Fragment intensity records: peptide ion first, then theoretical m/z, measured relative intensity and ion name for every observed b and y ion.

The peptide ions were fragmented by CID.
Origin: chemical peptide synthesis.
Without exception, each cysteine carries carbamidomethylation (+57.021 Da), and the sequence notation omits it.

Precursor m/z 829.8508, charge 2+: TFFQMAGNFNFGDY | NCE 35
249.12 4 b2
297.11 6 y2
354.13 9 y3
396.19 11 b3
501.20 29 y4
524.25 29 b4
615.24 38 y5
655.29 56 b5
726.33 77 b6
762.31 40 y6
783.35 19 b7
876.35 14 y7
897.39 18 b8
933.37 100 y8
1004.41 76 y9
1044.46 37 b9
1135.45 54 y10
1158.50 42 b10
1263.51 21 y11
1305.57 33 b11
1362.59 13 b12
1410.58 1 y12
1477.62 16 b13

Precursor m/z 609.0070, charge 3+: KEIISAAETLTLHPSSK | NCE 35
186.12 1 b3^2+
234.14 3 y2
258.14 3 b2
278.15 3 y5^2+
286.18 2 b5^2+
321.18 7 y3
334.69 3 y6^2+
357.21 2 b7^2+
371.23 6 b3
385.21 10 y7^2+
418.23 60 y4
421.73 1 b8^2+
441.76 11 y8^2+
472.26 8 b9^2+
484.31 11 b4
492.28 16 y9^2+
528.80 3 b10^2+
555.29 47 y5
571.34 15 b5
579.32 9 b11^2+
592.32 9 y11^2+
627.84 5 y12^2+
635.87 2 b12^2+
642.38 6 b6
668.37 26 y6
671.35 9 y13^2+
704.40 38 b13^2+
713.42 11 b7
727.90 26 y14^2+
752.92 4 b14^2+
769.42 56 y7
784.44 43 y15^2+
796.44 6 b15^2+
839.95 27 b16^2+
842.46 15 b8
848.96 100 y16^2+
882.50 14 y8
943.51 14 b9
983.55 8 y9
1056.59 5 b10
1112.59 3 y10
1157.64 2 b11
1183.63 3 y11
1254.67 1 y12
1270.73 3 b12
1341.70 2 y13
1407.78 1 b13
1454.78 1 y14

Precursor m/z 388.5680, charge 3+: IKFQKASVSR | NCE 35
121.60 1 b2^2+
175.12 1 y1
242.19 7 b2
259.16 1 b4^2+
260.15 1 y5^2+
262.15 2 y2
323.21 2 b5^2+
324.20 2 y6^2+
358.73 5 b6^2+
361.22 4 y3
448.25 11 y4
461.76 100 y8^2+
495.29 1 b9^2+
517.31 1 b4
519.29 7 y5
525.81 20 y9^2+
645.41 2 b5
647.38 3 y6
716.45 1 b6
803.48 1 b7

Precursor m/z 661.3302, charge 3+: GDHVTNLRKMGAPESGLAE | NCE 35
205.10 1 b4^2+
219.10 6 y2
310.11 4 b3
332.18 1 y3
369.18 1 b7^2+
389.20 1 y4
409.18 4 b4
447.23 2 b8^2+
476.24 2 y5
510.23 2 b5
511.28 2 b9^2+
545.27 4 y11^2+
576.80 5 b10^2+
605.28 2 y6
605.31 2 b11^2+
624.27 3 b6
640.83 9 b12^2+
679.86 1 y13^2+
702.33 4 y7
736.88 2 y14^2+
737.36 5 b7
753.88 12 b14^2+
773.37 3 y8
787.40 18 y15^2+
797.39 10 b15^2+
825.90 21 b16^2+
830.39 3 y9
836.94 17 y16^2+
882.45 100 b17^2+
893.46 2 b8
905.47 3 y17^2+
917.97 96 b18^2+
961.43 1 y10
1021.55 1 b9
1089.52 1 y11
1152.59 1 b10
1209.62 1 b11
1245.63 1 y12
1280.65 1 b12

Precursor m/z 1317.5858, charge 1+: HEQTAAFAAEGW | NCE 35
391.16 1 y3
395.17 1 b3
462.20 1 y4
496.22 2 b4
533.24 1 y5
567.25 7 b5
638.29 18 b6
680.30 2 y6
751.34 1 y7
785.36 31 b7
822.38 1 y8
856.39 44 b8
923.43 2 y9
927.43 49 b9
1051.48 5 y10
1056.47 100 b10
1113.50 46 b11
1180.53 1 y11

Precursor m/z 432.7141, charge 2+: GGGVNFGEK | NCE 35
147.11 4 y1
172.07 5 b3
240.63 1 y4^2+
271.14 24 b4
276.16 3 y2
333.18 15 y3
347.18 3 y6^2+
375.69 43 y7^2+
385.18 4 b5
404.20 10 y8^2+
480.25 14 y4
532.25 5 b6
589.27 1 b7
594.29 100 y5
693.36 8 y6
718.32 6 b8
750.38 15 y7
807.40 1 y8